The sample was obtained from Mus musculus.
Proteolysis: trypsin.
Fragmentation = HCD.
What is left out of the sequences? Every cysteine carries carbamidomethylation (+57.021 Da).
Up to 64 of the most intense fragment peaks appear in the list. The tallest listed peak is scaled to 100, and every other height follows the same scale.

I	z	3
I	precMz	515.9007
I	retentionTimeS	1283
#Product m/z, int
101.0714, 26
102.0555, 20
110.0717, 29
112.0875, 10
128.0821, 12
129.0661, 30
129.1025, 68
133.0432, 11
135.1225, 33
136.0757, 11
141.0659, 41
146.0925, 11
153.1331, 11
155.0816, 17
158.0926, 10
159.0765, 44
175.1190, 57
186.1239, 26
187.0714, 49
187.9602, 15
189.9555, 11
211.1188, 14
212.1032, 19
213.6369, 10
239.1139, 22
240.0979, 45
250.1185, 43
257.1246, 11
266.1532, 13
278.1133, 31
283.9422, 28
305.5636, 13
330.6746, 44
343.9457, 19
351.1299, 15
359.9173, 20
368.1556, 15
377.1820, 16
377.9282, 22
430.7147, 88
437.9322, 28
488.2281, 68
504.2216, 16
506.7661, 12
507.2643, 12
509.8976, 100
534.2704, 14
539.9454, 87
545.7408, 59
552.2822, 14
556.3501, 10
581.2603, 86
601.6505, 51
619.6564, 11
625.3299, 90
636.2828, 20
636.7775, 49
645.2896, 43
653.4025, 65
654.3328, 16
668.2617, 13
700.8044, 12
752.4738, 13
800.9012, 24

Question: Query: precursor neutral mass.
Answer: Evaluating 3 × (m/z − 1.00728) gives 1544.680 Da.

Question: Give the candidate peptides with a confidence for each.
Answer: QQQADDAEERAER
Chance of being right: 99%
Runners-up: nothing close

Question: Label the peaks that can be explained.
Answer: 175.12 [y1], 266.15 [y4^2], 330.67 [y5^2], 430.71 [y7^2], 488.23 [y8^2], 545.74 [y9^2], 581.26 [y10^2], 645.29 [y11^2], 257.12 [b2], 158.09 [y1-NH3], 636.28 [y11-H2O^2], 636.78 [y11-NH3^2], 700.80 [y12-NH3^2], 239.11 [b2-H2O], 240.10 [b2-NH3], 368.16 [b3-NH3], 668.26 [b6-H2O], 101.07 [a1], 509.90 [precursor-H2O^3], 159.08 [int. AD-CO], 187.07 [int. AD], 102.06 [imm E], 112.09 [imm R-NH3]